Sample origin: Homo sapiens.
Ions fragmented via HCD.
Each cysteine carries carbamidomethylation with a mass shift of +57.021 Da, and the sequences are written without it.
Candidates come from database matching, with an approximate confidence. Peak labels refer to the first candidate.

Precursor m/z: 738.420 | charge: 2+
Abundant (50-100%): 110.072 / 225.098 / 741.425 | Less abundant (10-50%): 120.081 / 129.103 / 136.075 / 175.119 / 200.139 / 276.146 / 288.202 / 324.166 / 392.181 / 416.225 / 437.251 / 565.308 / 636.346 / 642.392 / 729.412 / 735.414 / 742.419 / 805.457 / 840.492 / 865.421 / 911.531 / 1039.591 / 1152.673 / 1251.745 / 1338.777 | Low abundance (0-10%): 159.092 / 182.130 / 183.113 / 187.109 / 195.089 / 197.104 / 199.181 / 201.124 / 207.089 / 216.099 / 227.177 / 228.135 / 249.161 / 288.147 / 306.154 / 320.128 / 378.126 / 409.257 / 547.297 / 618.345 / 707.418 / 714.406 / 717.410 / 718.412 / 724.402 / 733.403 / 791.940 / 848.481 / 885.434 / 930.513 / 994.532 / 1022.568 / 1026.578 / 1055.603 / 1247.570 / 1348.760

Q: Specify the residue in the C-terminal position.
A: Arginine, written R.

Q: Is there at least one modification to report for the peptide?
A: Modifications to report: none.

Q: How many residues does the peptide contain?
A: It contains 13 residues.

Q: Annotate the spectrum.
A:
- 110.072: H immonium
- 175.119: y1
- 187.109: internal SV
- 197.104: a2
- 200.139: internal LN-CO
- 207.089: b2-H2O
- 225.098: b2
- 228.135: internal LN
- 288.202: y2
- 306.154: b3-H2O
- 324.166: b3
- 409.257: a4
- 437.251: b4
- 547.297: b5-H2O
- 565.308: b5
- 636.346: b6
- 707.418: a7
- 717.410: b7-H2O
- 724.402: y6-NH3
- 729.412: parent-H2O++
- 735.414: b7
- 741.425: y6
- 840.492: y7
- 911.531: y8
- 1022.568: y9-NH3
- 1039.591: y9
- 1152.673: y10
- 1251.745: y11
- 1338.777: y12

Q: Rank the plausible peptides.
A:
1. HSVLQAVPLNELR [high, 99%]

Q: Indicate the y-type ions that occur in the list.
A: y1, y2, y6, y7, y8, y9, y10, y11 and y12.